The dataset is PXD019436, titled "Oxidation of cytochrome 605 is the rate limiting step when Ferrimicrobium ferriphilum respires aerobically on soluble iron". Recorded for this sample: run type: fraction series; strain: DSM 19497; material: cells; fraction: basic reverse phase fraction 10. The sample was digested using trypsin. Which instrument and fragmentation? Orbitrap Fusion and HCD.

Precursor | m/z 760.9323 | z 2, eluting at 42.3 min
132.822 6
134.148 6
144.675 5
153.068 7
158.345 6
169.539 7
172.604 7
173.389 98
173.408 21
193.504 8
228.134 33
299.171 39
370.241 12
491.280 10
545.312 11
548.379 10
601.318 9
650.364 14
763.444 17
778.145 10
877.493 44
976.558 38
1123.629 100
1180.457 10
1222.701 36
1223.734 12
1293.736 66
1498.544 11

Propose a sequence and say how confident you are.
VQAVFVNIFGGITR [0.99]

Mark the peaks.
y10: 1123.629
y12: 1293.736
y8: 877.493
b3: 299.171
y9: 976.558
y11: 1222.701
b2: 228.134
y7: 763.444
y6: 650.364
b5: 545.312

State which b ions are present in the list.
b2, b3 and b5.

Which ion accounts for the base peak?
m/z 1123.629 is due to y10, that is, the last 10 residues (FVNIFGGITR), charge 1+.

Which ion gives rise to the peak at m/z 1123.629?
The ion observed at m/z 1123.629 is y10. It represents the last 10 residues (FVNIFGGITR), charge 1+.

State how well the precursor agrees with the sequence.
The calculated m/z comes out at 760.9328, for an error of -0.7 ppm.